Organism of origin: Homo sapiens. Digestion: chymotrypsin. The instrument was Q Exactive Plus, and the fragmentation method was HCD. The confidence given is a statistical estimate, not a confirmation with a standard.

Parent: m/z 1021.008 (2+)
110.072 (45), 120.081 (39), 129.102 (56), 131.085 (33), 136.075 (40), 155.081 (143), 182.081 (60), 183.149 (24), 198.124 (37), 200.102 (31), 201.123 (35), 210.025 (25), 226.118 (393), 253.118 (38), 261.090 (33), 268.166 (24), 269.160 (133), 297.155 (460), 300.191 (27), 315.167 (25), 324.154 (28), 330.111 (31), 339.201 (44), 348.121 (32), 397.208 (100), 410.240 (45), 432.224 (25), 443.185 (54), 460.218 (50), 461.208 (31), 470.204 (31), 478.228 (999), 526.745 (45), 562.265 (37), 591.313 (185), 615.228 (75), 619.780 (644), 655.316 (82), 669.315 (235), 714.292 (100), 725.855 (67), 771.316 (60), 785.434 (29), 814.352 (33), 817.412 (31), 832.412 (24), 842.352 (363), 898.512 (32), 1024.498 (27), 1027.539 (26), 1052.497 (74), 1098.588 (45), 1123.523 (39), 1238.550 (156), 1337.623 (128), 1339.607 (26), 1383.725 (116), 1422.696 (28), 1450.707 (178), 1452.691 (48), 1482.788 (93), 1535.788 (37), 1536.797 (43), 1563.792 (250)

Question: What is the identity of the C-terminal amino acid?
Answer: Y = tyrosine.

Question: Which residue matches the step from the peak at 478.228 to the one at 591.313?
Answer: gap=113.085; residue=leucine or isoleucine (L/I); residue mass=113.084

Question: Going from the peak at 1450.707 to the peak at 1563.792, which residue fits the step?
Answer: Here the gap is 113.085, a match for leucine or isoleucine (L/I) with its residue mass of 113.084.

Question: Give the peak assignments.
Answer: 478.228 y5, 619.780 b13(2+), 297.155 int(PGAA), 226.118 int(GAP), 842.352 b9, 1563.792 b16, 669.315 b14(2+), 591.313 y6, 1450.707 b15, 1238.550 b13, 155.081 int(PG), 1337.623 b14, 714.292 b7, 397.208 int(PIAD), 615.228 b6, 1052.497 b11, 725.855 b15(2+), 182.081 y1, 771.316 b8, 110.072 Imm-H, 526.745 b11(2+), 339.201 int(GAPI), 1536.797 a16 isotope, 136.075 Imm-Y, 1123.523 b12, 253.118 y2, 1535.788 a16, 562.265 b12(2+), 814.352 a9, 470.204 b10(2+), 200.102 int(GAA), 324.154 y3, 1024.498 a11, 268.166 int(LPG)

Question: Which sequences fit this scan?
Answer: {"[Gln->pyro-Glu]-QGHHGDVGAPIADVILPGAAY": 0.99}

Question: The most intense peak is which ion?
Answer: m/z 478.228 corresponds to y5, i.e. the last 5 residues (PGAAY), charge 1+.

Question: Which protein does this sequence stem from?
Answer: NADH-ubiquinone oxidoreductase 75 kDa subunit, mitochondrial (NDUFS1, P28331), residues 569 to 589.

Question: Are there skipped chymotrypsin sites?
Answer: None were missed.